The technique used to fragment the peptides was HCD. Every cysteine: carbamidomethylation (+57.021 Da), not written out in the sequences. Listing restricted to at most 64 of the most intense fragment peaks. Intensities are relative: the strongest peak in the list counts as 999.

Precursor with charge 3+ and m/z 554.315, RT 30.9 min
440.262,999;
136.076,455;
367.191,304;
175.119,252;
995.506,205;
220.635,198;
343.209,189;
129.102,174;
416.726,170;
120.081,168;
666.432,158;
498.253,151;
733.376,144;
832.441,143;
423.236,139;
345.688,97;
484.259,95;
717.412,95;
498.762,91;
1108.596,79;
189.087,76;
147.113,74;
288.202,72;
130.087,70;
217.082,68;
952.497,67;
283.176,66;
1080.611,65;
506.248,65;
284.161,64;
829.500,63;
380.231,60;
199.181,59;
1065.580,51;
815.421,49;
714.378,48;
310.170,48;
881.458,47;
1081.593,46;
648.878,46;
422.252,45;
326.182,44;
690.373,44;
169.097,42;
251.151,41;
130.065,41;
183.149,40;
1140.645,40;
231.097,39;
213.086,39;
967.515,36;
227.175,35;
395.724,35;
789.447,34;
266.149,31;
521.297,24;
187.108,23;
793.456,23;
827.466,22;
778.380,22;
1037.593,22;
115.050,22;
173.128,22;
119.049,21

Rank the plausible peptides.
  [Carbamyl]-ALHRPDVYLLPPAR	0.99

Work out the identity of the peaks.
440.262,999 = y4;
136.076,455 = immonium Y;
367.191,304 = b6²⁺;
175.119,252 = y1;
995.506,205 = b8;
220.635,198 = y4²⁺;
343.209,189 = y3;
129.102,174 = ?;
416.726,170 = b7²⁺;
120.081,168 = ?;
666.432,158 = y6;
498.253,151 = b8²⁺;
733.376,144 = b6;
832.441,143 = b7;
423.236,139 = y4-NH3;
345.688,97 = ?;
484.259,95 = ?;
717.412,95 = y12²⁺;
498.762,91 = ?;
1108.596,79 = b9;
189.087,76 = ?;
147.113,74 = ?;
288.202,72 = ?;
130.087,70 = ?;
217.082,68 = ?;
952.497,67 = ?;
283.176,66 = ?;
1080.611,65 = ?;
506.248,65 = int HRPD;
284.161,64 = ?;
829.500,63 = y7;
380.231,60 = ?;
199.181,59 = int LL-CO;
1065.580,51 = ?;
815.421,49 = b7-NH3;
714.378,48 = ?;
310.170,48 = ?;
881.458,47 = ?;
1081.593,46 = ?;
648.878,46 = y11²⁺;
422.252,45 = y4-H2O;
326.182,44 = y3-NH3;
690.373,44 = ?;
169.097,42 = int PA;
251.151,41 = int LH;
130.065,41 = ?;
183.149,40 = ?;
1140.645,40 = y10;
231.097,39 = ?;
213.086,39 = int PD;
967.515,36 = a8;
227.175,35 = int LL;
395.724,35 = ?;
789.447,34 = ?;
266.149,31 = int PPA;
521.297,24 = b4;
187.108,23 = ?;
793.456,23 = ?;
827.466,22 = ?;
778.380,22 = ?;
1037.593,22 = ?;
115.050,22 = b1;
173.128,22 = ?;
119.049,21 = ?